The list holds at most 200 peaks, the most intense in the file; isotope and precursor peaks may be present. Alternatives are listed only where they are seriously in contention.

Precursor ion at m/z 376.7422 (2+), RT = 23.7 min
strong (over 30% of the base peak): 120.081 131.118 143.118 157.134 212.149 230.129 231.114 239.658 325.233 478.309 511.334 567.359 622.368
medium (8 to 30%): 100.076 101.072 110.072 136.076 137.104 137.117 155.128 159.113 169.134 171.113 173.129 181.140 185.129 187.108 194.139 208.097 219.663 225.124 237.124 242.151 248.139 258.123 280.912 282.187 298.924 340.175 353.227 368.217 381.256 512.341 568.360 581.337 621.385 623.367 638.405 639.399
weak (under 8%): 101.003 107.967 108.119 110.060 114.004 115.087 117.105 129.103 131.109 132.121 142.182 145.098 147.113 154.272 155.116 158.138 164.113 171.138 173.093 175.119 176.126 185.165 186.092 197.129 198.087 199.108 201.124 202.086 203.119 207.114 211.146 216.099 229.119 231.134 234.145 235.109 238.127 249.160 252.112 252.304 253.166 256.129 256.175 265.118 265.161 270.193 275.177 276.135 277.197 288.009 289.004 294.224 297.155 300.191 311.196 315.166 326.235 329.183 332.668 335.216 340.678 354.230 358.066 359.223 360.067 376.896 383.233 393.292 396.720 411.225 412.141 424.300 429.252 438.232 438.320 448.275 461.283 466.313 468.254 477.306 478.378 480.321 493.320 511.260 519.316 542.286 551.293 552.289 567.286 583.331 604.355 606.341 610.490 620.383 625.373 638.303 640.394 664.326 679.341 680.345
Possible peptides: {"LQSVLGK(+8.01)": 0.99}
Molecular formula: C27[13C]6H61N7[15N]2O10
Calculated mass: 751.4683 Da
Species: Homo sapiens
Peak annotations: 511.334: y5, 212.149: y2, 325.233: y3, 622.368: y6-NH3, 155.128: y1, 639.399: y6, 137.117: y1-H2O, 242.151: b2, 225.124: b2-NH3, 512.341: y5 iso1, 621.385: y6-H2O, 194.139: y2-H2O, 581.337: b6-NH3, 623.367: y6-NH3 iso1, 101.072: imm(Q), 315.166: internal-QSV, 311.196: y6-H2O(2+), 297.155: internal-QSV-H2O, 424.300: y4, 326.235: y3 iso1, 329.183: b3, 411.225: b4-NH3, 300.191: internal-SVL, 493.320: y5-H2O

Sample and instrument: Sample origin: Homo sapiens. Protein cleavage by trypsin. Data were collected with HCD fragmentation on Q Exactive.